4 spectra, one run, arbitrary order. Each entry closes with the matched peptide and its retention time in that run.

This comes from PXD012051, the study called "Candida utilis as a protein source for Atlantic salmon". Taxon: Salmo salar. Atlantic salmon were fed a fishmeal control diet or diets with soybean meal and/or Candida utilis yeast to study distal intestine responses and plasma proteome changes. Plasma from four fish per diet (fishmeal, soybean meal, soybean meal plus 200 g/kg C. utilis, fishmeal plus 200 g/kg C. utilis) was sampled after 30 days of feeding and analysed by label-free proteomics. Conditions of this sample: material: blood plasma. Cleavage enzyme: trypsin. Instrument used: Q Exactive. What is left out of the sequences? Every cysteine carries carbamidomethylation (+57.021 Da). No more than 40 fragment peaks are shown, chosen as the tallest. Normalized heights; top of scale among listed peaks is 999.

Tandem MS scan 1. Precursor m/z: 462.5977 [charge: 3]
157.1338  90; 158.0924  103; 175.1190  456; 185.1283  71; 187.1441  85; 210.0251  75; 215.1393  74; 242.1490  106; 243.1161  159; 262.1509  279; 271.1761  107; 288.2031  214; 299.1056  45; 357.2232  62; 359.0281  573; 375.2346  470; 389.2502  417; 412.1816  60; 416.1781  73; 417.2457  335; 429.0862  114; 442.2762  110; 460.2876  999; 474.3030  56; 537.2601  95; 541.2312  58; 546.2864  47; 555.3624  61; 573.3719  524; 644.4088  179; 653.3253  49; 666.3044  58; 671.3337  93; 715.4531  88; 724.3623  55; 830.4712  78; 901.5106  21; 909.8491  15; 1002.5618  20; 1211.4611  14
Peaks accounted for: {"y1 +R": 175.1190, "y2 +L": 288.2031, "y3 +T": 389.2502, "y4 +A": 460.2876, "y5 +L": 573.3719, "y6 +A": 644.4088, "y7 +A": 715.4531, "y8 +D": 830.4712, "y9 +A": 901.5106, "y10 +T": 1002.5618, "b7": 671.3337, "y1-NH3": 158.0924, "y2-NH3": 271.1761, "y4-H2O": 442.2762, "y5-H2O": 555.3624, "b7-H2O": 653.3253, "b8-H2O": 724.3623, "int AI-CO": 157.1338, "int AI": 185.1283, "int TL-CO": 187.1441, "int TL": 215.1393, "int IQ": 242.1490, "int QTAD": 416.1781}
Interpretation: AAIQTADAALATLR
Estimated probability: 0.99
Elution time: 82.2 minutes

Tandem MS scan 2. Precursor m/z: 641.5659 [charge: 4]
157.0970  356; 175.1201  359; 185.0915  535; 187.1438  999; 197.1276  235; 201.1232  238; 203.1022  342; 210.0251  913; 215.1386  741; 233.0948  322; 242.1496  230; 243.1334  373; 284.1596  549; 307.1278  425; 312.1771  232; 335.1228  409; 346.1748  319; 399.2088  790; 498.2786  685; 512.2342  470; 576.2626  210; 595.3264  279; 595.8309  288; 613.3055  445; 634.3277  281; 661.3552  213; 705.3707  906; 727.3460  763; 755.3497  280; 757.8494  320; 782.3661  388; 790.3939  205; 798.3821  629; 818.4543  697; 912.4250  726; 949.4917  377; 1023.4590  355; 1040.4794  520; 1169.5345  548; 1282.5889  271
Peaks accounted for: {"y1 +R": 175.1201, "y2 +H": 312.1771, "y3 +S": 399.2088, "y4 +V": 498.2786, "y5 +D": 613.3055, "y6 +N": 727.3460, "y7 +A": 798.3821, "y8 +N": 912.4250, "y9 +Q": 1040.4794, "y10 +E": 1169.5345, "y11 +L": 1282.5889, "y13^2 +TM": 757.8494, "b2 +TT": 203.1022, "y9-NH3": 1023.4590, "y9-NH3^2": 512.2342, "y10-H2O^2": 576.2626, "b2-H2O": 185.0915, "b3-H2O": 284.1596, "b6-H2O": 661.3552, "b7-H2O": 790.3939, "int TL-CO": 187.1438, "int TL-H2O": 197.1276, "int TV": 201.1232, "int TL": 215.1386, "int TM": 233.0948, "int LQ": 242.1496, "int LE": 243.1334}
Interpretation: TTVYTLELQTMLEQNANDVSHR
Estimated probability: 0.99
Elution time: 105.7 minutes

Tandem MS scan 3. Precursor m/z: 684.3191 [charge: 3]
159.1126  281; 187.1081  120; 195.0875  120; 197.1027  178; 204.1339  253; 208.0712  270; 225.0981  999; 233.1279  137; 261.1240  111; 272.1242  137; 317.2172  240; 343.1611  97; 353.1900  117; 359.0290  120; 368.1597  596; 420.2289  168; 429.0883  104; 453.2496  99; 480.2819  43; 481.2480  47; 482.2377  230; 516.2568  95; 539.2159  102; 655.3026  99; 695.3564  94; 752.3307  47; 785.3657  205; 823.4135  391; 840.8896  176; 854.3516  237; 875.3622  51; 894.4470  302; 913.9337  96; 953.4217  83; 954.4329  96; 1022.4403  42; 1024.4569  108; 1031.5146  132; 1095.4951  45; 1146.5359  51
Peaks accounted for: {"y3 +CLK": 420.2289, "y5 +FQ": 695.3564, "y7 +GA": 823.4135, "y8 +A": 894.4470, "y9 +H": 1031.5146, "y9^2": 516.2568, "y10 +D": 1146.5359, "y11^2 +Y": 655.3026, "y13^2 +PY": 785.3657, "y15^2 +KE": 913.9337, "b2 +SH": 225.0981, "b3 +K": 353.1900, "b4 +E": 482.2377, "b13^2": 752.3307, "y14-H2O^2": 840.8896, "a2": 197.1027, "int PY-CO": 233.1279, "int PY": 261.1240, "int PYYD": 539.2159}
Interpretation: SHKEPYYDHAGAFQCLK
Estimated probability: 0.99
Elution time: 40.2 minutes

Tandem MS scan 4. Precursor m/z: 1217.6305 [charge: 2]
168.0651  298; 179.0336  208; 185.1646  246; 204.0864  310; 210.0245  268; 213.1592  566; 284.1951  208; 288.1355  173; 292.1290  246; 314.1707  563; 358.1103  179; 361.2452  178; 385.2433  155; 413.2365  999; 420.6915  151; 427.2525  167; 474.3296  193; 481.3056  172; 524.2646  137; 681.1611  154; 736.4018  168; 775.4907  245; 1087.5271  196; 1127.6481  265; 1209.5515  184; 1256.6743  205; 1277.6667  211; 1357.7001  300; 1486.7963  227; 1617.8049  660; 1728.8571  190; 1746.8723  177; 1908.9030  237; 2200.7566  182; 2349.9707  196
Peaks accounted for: {"y3 +TLK": 361.2452, "y4 +L": 474.3296, "y7 +SLT": 775.4907, "y10 +NTH": 1127.6481, "y11 +E": 1256.6743, "y13 +ET": 1486.7963, "y14 +M": 1617.8049, "y16 +YQ": 1908.9030, "b2 +LV": 213.1592, "b3 +A": 284.1951, "b4 +E": 413.2365, "y15-NH3": 1728.8571, "a2": 185.1646, "a4": 385.2433, "int YQ": 292.1290, "int AEL": 314.1707}
Interpretation: LVAELYQMETENTHSLTLTLK
Estimated probability: 0.99
Elution time: 103.4 minutes